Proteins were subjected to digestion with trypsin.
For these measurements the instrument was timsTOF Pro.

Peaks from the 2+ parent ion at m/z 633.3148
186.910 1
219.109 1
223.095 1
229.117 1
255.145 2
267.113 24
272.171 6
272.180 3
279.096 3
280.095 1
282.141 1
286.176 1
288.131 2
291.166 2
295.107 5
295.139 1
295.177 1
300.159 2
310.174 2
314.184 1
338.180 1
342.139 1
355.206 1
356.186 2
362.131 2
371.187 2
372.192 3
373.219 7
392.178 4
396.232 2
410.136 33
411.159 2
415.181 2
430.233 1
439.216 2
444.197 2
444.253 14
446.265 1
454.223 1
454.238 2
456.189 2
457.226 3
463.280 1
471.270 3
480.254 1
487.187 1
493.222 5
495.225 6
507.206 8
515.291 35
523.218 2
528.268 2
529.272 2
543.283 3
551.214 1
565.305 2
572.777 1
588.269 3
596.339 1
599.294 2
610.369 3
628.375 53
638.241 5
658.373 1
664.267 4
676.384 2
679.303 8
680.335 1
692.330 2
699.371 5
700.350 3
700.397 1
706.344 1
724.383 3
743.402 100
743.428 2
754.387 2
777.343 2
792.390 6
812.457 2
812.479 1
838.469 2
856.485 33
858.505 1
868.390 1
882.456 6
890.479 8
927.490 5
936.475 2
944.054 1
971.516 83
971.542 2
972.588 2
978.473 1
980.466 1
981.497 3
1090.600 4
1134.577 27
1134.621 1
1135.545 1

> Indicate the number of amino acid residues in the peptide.
11 amino acid residues.

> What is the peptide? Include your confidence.
1. MYDIDLAATPR [high]

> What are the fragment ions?
y_2	272.171
y_3	373.219
y_4	444.253
y_5	515.291
y_6	628.375
y_7	743.402
y_8	856.485
y_9	971.516
y_10	1134.577
b_2	295.107
b_3	410.136
b_4	523.218
b_5	638.241
y_2-NH3	255.145
y_3-H2O	355.206
y_3-NH3	356.186
y_6-H2O	610.369
y_8-H2O	838.469
a_2	267.113
a_4	495.225
internal DI	229.117
internal YD	279.096
internal YDI	392.178
internal DIDL	457.226
internal YDID	507.206
Probably mixed in: EGTWLWSDGSK, charge 2, m/z 633.29; its peaks: y_3 291.166, y_5 493.222, y_6 679.303, y_7 792.390